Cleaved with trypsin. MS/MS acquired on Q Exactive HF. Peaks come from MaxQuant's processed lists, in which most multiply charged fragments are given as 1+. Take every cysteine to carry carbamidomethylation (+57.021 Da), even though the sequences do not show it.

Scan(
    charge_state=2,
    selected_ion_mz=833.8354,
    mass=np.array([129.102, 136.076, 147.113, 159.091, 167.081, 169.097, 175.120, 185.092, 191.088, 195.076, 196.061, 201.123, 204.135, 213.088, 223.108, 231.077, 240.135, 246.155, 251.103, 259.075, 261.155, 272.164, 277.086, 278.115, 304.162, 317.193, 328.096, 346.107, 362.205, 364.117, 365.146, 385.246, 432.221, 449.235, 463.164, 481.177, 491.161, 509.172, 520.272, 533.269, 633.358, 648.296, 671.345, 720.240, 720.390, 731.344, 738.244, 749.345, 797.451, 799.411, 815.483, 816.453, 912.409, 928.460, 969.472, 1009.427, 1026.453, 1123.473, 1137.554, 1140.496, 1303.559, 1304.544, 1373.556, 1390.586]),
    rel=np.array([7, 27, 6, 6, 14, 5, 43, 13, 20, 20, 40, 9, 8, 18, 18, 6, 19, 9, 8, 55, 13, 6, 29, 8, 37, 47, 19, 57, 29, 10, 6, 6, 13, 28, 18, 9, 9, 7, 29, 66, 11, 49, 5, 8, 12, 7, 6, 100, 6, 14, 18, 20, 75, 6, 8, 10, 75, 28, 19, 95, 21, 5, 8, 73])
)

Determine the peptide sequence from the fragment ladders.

Precursor record: m/z 833.8354 | charge 2+ | neutral mass 1665.656 Da.

y series | from C-terminus | start H2O + H+ (19.018):
y1 175.120: +156.102 = R
y2 246.155: +71.035 = A
y3 317.193: +71.038 = A
y4 432.221: +115.028 = D
y5 533.269: +101.048 = T
y6 648.296: +115.027 = D
y7 749.345: +101.049 = T
y8 912.409: +163.064 = Y
y9 1026.453: +114.044 = N
y10 1140.496: +114.043 = N
y11 1303.559: +163.063 = Y
y12 1390.586: +87.027 = S
From: last y ion; to: whole peptide (MH+); difference: 276.08 = a gap, perhaps E + M(+15.99)

The b ions, taken from the N-terminus, build up from a proton (1.007):
b2 277.086: +276.079 = a gap, perhaps E + M(+15.99)
b3 364.117: +87.031 = S

The steps fix [276.079 Da]SYNNYTDTDAAR, where a mass stands for residues that they leave open.

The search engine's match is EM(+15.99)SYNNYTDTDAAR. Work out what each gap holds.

276.079: EM(+15.99), 276.078 by calculation
The peptide's calculated mass is 1665.658 Da.

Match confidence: near certain, 99%
Peak labels:
mz,ion
175.120,y_1 +R
246.155,y_2 +A
317.193,y_3 +A
432.221,y_4 +D
533.269,y_5 +T
648.296,y_6 +D
749.345,y_7 +T
912.409,y_8 +Y
1026.453,y_9 +N
1140.496,y_10 +N
1303.559,y_11 +Y
1390.586,y_12 +S
277.086,b_2 +EM(+15.99)
364.117,b_3 +S
1009.427,y_9-NH3
1123.473,y_10-NH3
1373.556,y_12-NH3
213.088,b_2-CH4SO
259.075,b_2-H2O
346.107,b_3-H2O
509.172,b_4-H2O
738.244,b_6-NH3
223.108,internal SY-CO
251.103,internal SY
278.115,internal YN
365.146,internal SYN
136.076,imm Y